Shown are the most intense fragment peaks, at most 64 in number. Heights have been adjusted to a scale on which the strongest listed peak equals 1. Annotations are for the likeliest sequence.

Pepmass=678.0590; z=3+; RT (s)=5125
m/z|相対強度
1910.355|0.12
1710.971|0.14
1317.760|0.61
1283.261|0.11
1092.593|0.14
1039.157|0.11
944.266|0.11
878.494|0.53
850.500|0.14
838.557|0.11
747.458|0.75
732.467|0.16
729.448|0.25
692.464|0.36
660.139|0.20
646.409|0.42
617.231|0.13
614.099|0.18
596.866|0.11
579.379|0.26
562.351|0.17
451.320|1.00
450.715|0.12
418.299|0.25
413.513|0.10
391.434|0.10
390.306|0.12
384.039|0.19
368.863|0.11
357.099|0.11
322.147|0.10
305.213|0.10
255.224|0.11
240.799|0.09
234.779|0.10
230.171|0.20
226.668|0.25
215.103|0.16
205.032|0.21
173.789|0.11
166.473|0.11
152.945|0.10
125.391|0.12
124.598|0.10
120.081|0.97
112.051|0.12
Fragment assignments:
* 451.32 = y1
* 579.38 = y2
* 692.46 = y3
* 418.30 = b1
* 646.41 = b3
* 747.46 = b4
* 878.49 = b5
* 1092.59 = b7
* 562.35 = y2-NH3
* 729.45 = b4-H2O
* 390.31 = a1
* 850.50 = a5
* 215.10 = internal-VD
* 120.08 = immonium F
* 305.21 = whole tag
Candidate: (tmtpro)-LLDTMVDTFLQK(tmtpro)
Assignment confidence: confident, 99%
Competing matches: none
Calculated mass: 2031.1571 Da | Precursor error: -1.0 ppm | Matched intensity: 55% | Protein match: Polyamine-modulated factor 1 (PMF1, Q6P1K2) | Position in protein: 37-48 | Species: Homo sapiens | Observed mass: 2031.155 Da | Order taken from the database: L2-D3, V6-D7, T8-F9

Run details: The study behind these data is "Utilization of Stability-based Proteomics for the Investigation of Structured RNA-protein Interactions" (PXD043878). Organism(s): Homo sapiens. Experimental condition: strain: LNCaP; material: nuclear lysate. Protease: trypsin. Acquisition: HCD on Orbitrap Exploris 480.